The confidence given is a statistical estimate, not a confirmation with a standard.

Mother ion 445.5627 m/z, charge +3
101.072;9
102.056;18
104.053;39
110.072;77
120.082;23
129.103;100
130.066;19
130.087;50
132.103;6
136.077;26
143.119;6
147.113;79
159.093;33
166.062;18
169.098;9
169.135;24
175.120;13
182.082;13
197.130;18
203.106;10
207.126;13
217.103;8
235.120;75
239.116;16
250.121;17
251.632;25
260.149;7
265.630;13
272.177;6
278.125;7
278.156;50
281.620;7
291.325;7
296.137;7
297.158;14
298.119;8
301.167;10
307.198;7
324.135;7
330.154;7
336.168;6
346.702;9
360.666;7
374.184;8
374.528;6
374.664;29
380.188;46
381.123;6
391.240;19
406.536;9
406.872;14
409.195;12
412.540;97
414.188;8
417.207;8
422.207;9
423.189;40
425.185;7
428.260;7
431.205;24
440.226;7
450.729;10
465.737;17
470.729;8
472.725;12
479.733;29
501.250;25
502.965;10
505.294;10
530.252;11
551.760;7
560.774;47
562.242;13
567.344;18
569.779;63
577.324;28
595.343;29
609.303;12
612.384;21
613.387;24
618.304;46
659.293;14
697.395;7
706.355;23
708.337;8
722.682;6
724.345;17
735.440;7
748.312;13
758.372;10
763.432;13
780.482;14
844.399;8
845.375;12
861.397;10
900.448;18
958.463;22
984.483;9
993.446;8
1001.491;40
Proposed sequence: VPHTGHEWLMK (confident)
Modified residues: none; Elemental formula: C61H91N17O15S; Calculated monoisotopic mass: 1333.6601 Da; Intensity explained: 53%; Cleavages seen: 9 of 10; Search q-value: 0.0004; Cleavage: one end was not made by the enzyme; Order not shown by the fragments: G5-H6
Fragment assignments: y1 +K = 147.11 | y2 +M = 278.16 | y3 +L = 391.24 | y4 +W = 577.32 | y5 +E = 706.36 | y7 +GH = 900.45 | y7++ = 450.73 | y8 +T = 1001.49 | y8++ = 501.25 | y9++ +H = 569.78 | y9+++ = 380.19 | y10++ +P = 618.30 | y10+++ = 412.54 | b2 +VP = 197.13 | b7 = 758.37 | b8++ +W = 472.73 | y1-H2O = 129.10 | y1-NH3 = 130.09 | y8-NH3 = 984.48 | y9-H2O++ = 560.77 | y10-H2O++ = 609.30 | a2 = 169.14 | int HTG-H2O = 278.13 | int HTG = 296.14 | int PHT = 336.17 | int PHTGH = 530.25 | int PHTGHE = 659.29 | immonium E = 102.06 | immonium M = 104.05 | immonium H = 110.07 | immonium W = 159.09

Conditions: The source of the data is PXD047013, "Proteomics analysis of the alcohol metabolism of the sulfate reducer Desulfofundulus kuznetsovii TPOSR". This one is from Desulfofundulus sp. TPOSR. Conditions of this sample: strain: TPOSR (DSM 110707); genome: GCF_011393055.1; material: cells; time: mid-exponential phase. Proteolytic enzyme: trypsin. Spectra were recorded on Orbitrap Exploris 480 using HCD fragmentation.